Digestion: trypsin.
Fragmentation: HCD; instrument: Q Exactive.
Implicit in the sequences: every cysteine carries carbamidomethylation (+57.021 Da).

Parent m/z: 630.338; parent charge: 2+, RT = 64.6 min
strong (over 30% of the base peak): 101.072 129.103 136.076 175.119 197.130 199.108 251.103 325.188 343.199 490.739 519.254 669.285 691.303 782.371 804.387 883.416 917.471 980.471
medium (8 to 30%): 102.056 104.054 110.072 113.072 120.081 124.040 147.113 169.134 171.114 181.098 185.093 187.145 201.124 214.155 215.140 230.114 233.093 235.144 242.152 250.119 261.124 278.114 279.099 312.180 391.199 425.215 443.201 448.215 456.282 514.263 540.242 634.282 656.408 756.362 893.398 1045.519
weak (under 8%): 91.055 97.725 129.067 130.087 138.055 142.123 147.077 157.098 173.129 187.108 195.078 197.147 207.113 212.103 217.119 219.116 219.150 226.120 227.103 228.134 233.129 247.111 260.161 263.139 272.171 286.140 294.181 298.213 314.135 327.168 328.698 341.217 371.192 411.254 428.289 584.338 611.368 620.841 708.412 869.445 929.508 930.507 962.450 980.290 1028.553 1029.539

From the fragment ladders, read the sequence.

A neutral mass of 1258.661 Da follows from the precursor at m/z 630.338 with charge 2+.

The y series goes from the C-terminus, and its starting value is water plus a proton (19.018):
y1 175.119: +156.101 = R
y3 391.199: +216.080 = a gap that may be D + T, or E + S (this step gives no order)
y4 448.215: +57.016 = G
y5 519.254: +71.039 = A
y6 634.282: +115.028 = D
y7 691.303: +57.021 = G
y8 804.387: +113.084 = L/I
y9 917.471: +113.084 = L/I
Gap from the last y ion to MH+: 342.20 = a gap that may be R + W (this step gives no order)

b series from the N-terminal end, starting value H+ (1.007):
b2 215.140: +214.133 = a gap that may be L/I + T (this step gives no order)
b3 343.199: +128.059 = Q
b4 456.282: +113.083 = L/I

Combined: [214.133 Da]QLLGDAG[216.080 Da]R. These steps give only the mass of each gap. I and L are not distinguished.

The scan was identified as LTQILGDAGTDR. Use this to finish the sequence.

Gap 214.133 -> LT (214.132)
Gap 216.080 -> TD (216.075)
The whole peptide comes to 1258.652 Da, against 1258.661 measured.

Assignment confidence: confident
Matched peaks: 691.30 y7 | 804.39 y8 | 101.07 imm(Q) | 325.19 b3-H2O | 917.47 y9 | 519.25 y5 | 175.12 y1 | 343.20 b3 | 197.13 b2-H2O | 215.14 b2 | 230.11 int AGT | 514.26 y10-H2O^2+ | 187.15 a2 | 456.28 b4 | 634.28 y6 | 448.22 y4 | 391.20 y3 | 212.10 int AGT-H2O | 286.14 int LGD | 428.29 a4